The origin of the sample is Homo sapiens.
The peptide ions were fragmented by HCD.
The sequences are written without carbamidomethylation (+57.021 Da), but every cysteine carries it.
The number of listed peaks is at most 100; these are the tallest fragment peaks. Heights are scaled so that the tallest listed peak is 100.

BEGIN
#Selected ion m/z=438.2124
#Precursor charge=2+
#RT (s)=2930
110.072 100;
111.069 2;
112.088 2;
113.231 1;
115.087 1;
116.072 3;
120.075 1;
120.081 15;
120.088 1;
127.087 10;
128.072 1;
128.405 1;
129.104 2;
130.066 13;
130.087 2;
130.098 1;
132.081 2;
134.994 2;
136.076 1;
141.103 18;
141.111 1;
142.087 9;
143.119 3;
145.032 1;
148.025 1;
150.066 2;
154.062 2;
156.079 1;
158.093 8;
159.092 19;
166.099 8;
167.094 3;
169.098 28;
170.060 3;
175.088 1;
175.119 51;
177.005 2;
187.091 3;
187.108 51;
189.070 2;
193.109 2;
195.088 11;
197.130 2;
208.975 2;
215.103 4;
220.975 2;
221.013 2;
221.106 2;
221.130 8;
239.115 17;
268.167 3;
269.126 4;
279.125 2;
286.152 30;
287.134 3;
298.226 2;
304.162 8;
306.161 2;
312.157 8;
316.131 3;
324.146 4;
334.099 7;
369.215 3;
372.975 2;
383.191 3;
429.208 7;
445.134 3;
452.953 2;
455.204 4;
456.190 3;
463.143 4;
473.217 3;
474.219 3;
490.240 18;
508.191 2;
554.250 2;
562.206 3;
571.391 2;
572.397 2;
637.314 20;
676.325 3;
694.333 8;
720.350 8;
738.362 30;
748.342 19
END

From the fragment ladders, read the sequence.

The precursor has m/z 438.2124 and charge 2+, which gives a neutral mass of 874.410 Da.

y series, read from the C-terminus, beginning at water plus a proton (19.018):
y1 175.119: +156.101 = R
y2 304.162: +129.043 = E
y3 490.240: +186.078 = W
y4 637.314: +147.074 = F
y5 738.362: +101.048 = T
Remainder from the last y ion to MH+: 137.06 = H

Match: HTFWER, calculated mass 874.409 Da.

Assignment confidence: very strong
Peak annotations:
ion	m/z
y1	175.119
y2	304.162
y3	490.240
y4	637.314
y5	738.362
b2	239.115
y1-NH3	158.093
y2-H2O	286.152
y2-NH3	287.134
y3-NH3	473.217
y5-H2O	720.350
b2-H2O	221.106
b4-H2O	554.250
prec-H2O^2	429.208
internal-WE	316.131
imm(H)	110.072
imm(R-NH3)	112.088
imm(F)	120.081
imm(W)	159.092